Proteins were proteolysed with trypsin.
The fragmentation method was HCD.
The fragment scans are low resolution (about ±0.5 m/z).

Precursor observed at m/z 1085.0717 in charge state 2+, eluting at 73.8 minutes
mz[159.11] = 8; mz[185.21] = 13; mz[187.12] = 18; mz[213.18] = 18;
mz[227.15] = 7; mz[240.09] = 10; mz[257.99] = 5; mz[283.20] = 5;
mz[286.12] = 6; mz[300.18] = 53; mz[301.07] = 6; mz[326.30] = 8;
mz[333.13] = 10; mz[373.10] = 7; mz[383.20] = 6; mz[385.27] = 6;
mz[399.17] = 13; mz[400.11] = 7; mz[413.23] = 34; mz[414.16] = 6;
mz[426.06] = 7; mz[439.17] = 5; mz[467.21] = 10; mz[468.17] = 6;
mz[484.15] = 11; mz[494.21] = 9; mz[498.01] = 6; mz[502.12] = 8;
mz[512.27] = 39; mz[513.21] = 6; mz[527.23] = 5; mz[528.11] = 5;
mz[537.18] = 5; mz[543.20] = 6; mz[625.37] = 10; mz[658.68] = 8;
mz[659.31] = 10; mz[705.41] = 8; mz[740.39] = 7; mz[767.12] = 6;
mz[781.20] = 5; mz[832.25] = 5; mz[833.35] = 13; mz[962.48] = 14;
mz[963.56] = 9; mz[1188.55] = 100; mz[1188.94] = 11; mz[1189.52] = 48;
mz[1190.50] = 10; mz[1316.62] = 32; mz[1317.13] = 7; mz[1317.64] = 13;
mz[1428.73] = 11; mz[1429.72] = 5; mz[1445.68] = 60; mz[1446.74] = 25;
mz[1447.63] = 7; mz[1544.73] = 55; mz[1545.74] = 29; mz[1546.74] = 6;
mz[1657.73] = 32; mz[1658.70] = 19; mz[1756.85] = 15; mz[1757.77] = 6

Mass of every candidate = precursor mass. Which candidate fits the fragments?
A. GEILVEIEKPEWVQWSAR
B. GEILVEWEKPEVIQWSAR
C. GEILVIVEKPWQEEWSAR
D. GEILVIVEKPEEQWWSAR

Answer: D
The counts of b and y ions that match are 8 for A, 10 for B, 14 for C and 16 for D.

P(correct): 99%
Ion assignments:
  187.12 b2
  283.20 b3-NH3
  300.18 b3
  333.13 y3
  385.27 a4
  413.23 b4
  414.16 b4 M+1
  494.21 b5-H2O
  512.27 b5
  513.21 b5 M+1
  625.37 b6
  659.31 y10++
  705.41 y5
  833.35 y6
  962.48 y7
  1188.55 y9
  1316.62 y10
  1428.73 y11-NH3
  1429.72 y11-NH3 M+1
  1445.68 y11
  1544.73 y12
  1545.74 y12 M+1
  1657.73 y13
  1658.70 y13 M+1
  1756.85 y14
  1757.77 y14 M+1